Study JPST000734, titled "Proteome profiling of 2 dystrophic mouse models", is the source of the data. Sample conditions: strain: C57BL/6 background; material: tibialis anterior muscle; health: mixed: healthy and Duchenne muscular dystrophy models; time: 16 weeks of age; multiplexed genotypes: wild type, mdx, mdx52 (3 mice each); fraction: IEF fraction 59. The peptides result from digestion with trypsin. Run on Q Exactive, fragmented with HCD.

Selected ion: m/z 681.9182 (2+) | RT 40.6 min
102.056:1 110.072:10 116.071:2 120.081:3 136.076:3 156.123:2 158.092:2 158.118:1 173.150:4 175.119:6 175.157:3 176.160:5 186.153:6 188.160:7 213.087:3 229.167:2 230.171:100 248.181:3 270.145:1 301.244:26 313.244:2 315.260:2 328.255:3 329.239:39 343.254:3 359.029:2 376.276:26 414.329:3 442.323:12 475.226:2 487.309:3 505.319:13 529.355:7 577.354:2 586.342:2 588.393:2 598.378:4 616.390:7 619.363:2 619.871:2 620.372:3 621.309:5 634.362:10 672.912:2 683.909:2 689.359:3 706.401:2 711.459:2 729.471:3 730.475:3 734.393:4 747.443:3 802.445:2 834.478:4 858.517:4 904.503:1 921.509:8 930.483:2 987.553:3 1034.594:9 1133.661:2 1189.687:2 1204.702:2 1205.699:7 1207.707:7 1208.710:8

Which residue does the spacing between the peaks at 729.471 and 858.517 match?
Measured gap 129.046 versus residue mass 129.043: a match to glutamate (E).

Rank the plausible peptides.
{"(tmt)-VISSIEQ(deam)K(tmt)": "95%"}

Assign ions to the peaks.
- y1, 376.28
- y2, 505.32
- y3, 634.36
- y4, 747.44
- y5, 834.48
- y6, 921.51
- y7, 1034.59
- b1, 329.24
- b2, 442.32
- b3, 529.36
- b4, 616.39
- b5, 729.47
- b6, 858.52
- b7, 987.55
- y2-18, 487.31
- b4-18, 598.38
- b5-18, 711.46
- a1, 301.24
- a2, 414.33
- a4, 588.39
- precursor-18^2+, 672.91
- E immonium, 102.06
- cleaved tag, 230.17

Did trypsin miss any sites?
No site was missed.

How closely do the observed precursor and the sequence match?
Computed m/z 681.9159, giving +3.4 ppm error.

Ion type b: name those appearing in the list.
b1, b2, b3, b4, b5, b6 and b7.

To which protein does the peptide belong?
14-3-3 protein eta (Ywhah, P68510), residues 62 to 69 (other genes whose proteins hold it: 4).